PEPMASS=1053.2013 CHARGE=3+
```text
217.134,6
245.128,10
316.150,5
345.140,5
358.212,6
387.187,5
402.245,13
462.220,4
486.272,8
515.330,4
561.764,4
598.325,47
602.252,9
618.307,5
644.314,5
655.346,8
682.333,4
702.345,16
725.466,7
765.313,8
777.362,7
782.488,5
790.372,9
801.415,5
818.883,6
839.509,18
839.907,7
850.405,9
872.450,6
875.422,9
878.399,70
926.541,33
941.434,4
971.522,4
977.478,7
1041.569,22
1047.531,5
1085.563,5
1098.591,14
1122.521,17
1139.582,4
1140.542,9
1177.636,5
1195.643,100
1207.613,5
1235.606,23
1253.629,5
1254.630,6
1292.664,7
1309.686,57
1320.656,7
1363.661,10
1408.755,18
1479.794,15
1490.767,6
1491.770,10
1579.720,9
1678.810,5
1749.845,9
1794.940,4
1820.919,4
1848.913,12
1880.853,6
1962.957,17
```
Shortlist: {"GRDTGDYLPFIQTDVAVNPGN(deam)SGGPLINLR": "very high, 99%"}
Explained intensity: 86% | Measured neutral mass: 3156.582 Da | Order taken from the database: G1-D6, P9-F10, T13-D14, P25-L26, N28-R30
Ions assigned: [(217.134, "int(PF-28)"), (245.128, "int(PF)"), (316.150, "int(TDV)"), (345.140, "int(QTD)"), (358.212, "int(LPF)"), (387.187, "int(TDVA)"), (402.245, "y3"), (486.272, "int(PFIQ)"), (515.330, "y4"), (561.764, "b10^2"), (598.325, "y12^2"), (602.252, "b6"), (618.307, "b11^2"), (655.346, "y13^2"), (682.333, "b12^2"), (702.345, "int(PFIQTD)"), (725.466, "y6"), (765.313, "b7"), (782.488, "y7"), (790.372, "b14^2"), (839.509, "y8"), (839.907, "b15^2"), (850.405, "a8"), (875.422, "b16^2"), (878.399, "b8"), (926.541, "y9"), (1041.569, "y10"), (1047.531, "p-17^3"), (1098.591, "y11"), (1122.521, "b10"), (1177.636, "y12-18"), (1195.643, "y12"), (1207.613, "a11"), (1235.606, "b11"), (1292.664, "y13-17"), (1309.686, "y13"), (1363.661, "b12"), (1408.755, "y14"), (1479.794, "y15"), (1678.810, "b15"), (1749.845, "b16"), (1794.940, "y18"), (1820.919, "a17"), (1848.913, "b17"), (1962.957, "b18")]

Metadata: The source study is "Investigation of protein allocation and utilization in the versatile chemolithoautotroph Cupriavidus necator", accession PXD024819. The sample comes from Cupriavidus necator H16. Recorded for this sample: strain: H16 (DSM 428); genome: GCA_000009285.2; material: whole cells; setting: chemostat steady state; medium: minimal medium, ammonium limitation (fructose carbon source); dilution rate: 0.20 per hour. Digested with trypsin. Mass spectrometer: Q Exactive HF. Fragmentation method: HCD.